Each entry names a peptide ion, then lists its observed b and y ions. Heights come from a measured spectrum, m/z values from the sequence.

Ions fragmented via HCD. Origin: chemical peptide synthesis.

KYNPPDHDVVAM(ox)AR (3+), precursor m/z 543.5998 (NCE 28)
175.119 / 3 <y1>, 246.156 / 1 <y2>, 292.166 / 8 <b2>, 393.191 / 3 <y3>, 406.208 / 11 <b3>, 426.704 / 21 <b7++>, 457.729 / 16 <y8++>, 464.229 / 25 <y4>, 484.217 / 88 <b8++>, 503.261 / 1 <b4>
515.243 / 1 <y9++>, 533.751 / 44 <b9++>, 563.297 / 45 <y5>, 563.769 / 11 <y10++>, 583.285 / 10 <b10++>, 612.296 / 100 <y11++>, 618.804 / 3 <b11++>, 662.365 / 23 <y6>, 669.317 / 33 <y12++>, 715.341 / 12 <b6>
750.849 / 30 <y13++>, 777.392 / 15 <y7>, 1126.531 / 3 <y10>

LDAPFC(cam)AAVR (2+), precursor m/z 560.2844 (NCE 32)
175.119 / 8 <y1>, 229.118 / 67 <b2>, 274.187 / 3 <y2>, 300.155 / 9 <b3>, 345.224 / 6 <y3>, 362.184 / 5 <y6++>, 410.710 / 100 <y7++>, 416.262 / 15 <y4>, 446.229 / 23 <y8++>, 576.292 / 36 <y5>
723.361 / 32 <y6>, 820.413 / 57 <y7>, 891.451 / 17 <y8>, 1006.477 / 12 <y9>

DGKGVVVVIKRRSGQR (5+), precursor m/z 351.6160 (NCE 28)
175.119 / 4 <y1>, 301.151 / 1 <b3>, 334.209 / 4 <y8+++>, 358.172 / 4 <b4>, 367.232 / 37 <y9+++>, 384.580 / 1 <b11+++>, 400.255 / 100 <y10+++>, 433.277 / 37 <y11+++>, 457.241 / 16 <b5>, 466.300 / 1 <y12+++>
485.307 / 20 <y13+++>, 500.810 / 2 <y8++>, 550.344 / 2 <y9++>, 556.309 / 3 <b6>

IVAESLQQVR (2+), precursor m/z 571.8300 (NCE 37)
175.119 / 11 <y1>, 213.160 / 28 <b2>, 274.187 / 4 <y2>, 284.197 / 5 <b3>, 402.246 / 7 <y3>, 530.305 / 13 <y4>, 643.389 / 10 <y5>, 730.421 / 36 <y6>, 859.463 / 23 <y7>, 930.500 / 100 <y8>
1029.569 / 12 <y9>